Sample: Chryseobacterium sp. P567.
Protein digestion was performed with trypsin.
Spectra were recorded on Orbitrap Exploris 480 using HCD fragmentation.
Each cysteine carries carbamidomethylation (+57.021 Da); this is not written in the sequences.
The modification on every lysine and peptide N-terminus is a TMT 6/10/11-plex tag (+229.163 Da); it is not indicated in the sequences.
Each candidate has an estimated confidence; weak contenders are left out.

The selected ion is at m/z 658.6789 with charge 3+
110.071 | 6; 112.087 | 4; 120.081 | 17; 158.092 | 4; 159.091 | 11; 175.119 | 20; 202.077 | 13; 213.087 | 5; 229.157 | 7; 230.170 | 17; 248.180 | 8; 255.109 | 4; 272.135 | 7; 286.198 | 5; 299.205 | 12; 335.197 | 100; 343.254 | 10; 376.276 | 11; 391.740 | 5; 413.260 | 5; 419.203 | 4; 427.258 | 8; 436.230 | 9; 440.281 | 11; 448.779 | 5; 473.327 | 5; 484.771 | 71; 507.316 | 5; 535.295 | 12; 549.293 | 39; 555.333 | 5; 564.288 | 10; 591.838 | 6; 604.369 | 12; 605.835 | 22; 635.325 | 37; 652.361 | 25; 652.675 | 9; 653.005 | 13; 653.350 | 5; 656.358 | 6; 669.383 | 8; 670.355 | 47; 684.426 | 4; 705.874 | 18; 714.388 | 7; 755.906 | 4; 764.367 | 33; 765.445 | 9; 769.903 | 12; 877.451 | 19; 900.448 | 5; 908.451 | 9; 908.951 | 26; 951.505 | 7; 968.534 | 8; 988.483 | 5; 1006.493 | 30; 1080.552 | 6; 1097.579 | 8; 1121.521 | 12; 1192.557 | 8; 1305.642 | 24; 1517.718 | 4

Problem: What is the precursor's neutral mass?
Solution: Applying (m/z − 1.00728) × 3 yields 1973.015 Da.

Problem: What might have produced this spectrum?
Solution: ARPDLADELEAQFNR
How sure: high, 99%

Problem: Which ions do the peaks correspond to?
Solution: y1 +R 175.119; y3 +FN 436.230; y4 +Q 564.288; y5 +A 635.325; y6 +E 764.367; y7 +L 877.451; y8 +E 1006.493; y9 +D 1121.521; y10 +A 1192.557; y11 +L 1305.642; y13 +PD 1517.718; b2^2 +AR 229.157; b4 +PD 669.383; b4^2 335.197; b5^2 +L 391.740; b6^2 +A 427.258; b7 +D 968.534; b7^2 484.771; b8 +E 1097.579; b8^2 549.293; b9^2 +L 605.835; b10^2 +E 670.355; b11^2 +A 705.874; b12^2 +Q 769.903; y1-17 158.092; y2-17 272.135; y3-17 419.203; y8-18 988.483; b2-17 440.281; b4-17 652.361; b5-17 765.445; b7-17 951.505; b8-17 1080.552; precursor-18^3 652.675; precursor-17^3 653.005; PD internal 213.087; Imm-R-17 112.087; Imm-F 120.081; intact tag 230.170

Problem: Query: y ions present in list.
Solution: y1, y3, y4, y5, y6, y7, y8, y9, y10, y11 and y13.